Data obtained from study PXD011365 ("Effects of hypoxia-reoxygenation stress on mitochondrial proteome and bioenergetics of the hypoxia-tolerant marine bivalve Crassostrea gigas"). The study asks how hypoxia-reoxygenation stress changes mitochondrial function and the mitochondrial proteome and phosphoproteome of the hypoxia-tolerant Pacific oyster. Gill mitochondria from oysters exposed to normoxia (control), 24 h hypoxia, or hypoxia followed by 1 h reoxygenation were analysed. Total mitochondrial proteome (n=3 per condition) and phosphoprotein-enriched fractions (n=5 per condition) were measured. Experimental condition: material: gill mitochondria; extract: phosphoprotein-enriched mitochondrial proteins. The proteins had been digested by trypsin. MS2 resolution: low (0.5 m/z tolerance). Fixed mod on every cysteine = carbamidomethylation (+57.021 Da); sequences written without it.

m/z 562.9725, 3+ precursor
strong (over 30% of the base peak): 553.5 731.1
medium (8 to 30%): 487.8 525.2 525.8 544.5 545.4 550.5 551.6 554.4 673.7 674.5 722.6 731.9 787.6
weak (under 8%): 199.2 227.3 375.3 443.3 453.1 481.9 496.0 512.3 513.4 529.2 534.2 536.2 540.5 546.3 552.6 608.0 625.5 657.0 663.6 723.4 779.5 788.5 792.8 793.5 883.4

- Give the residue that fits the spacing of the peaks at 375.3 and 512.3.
  The spacing comes out at 137.0. That corresponds to histidine (H), residue mass 137.1.

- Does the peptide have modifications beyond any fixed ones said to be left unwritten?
  Modifications to report: none.

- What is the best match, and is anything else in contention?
  * ILNNQNHEVIHLSR (confident, 99%)

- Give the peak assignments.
  731.1 = y12++, 787.6 = y13++, 487.8 = y12+++, 673.7 = y11++, 199.2 = a2, 625.5 = y5, 512.3 = y4, 657.0 = b11++, 496.0 = y8++, 227.3 = b2, 375.3 = y3

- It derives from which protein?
  Phospholipid scramblase (CGI_10009525, K1Q6U4), residues 112 to 125 (other genes whose proteins hold it: 2).

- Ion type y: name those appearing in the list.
  y3, y4, y5, y8, y11, y12 and y13.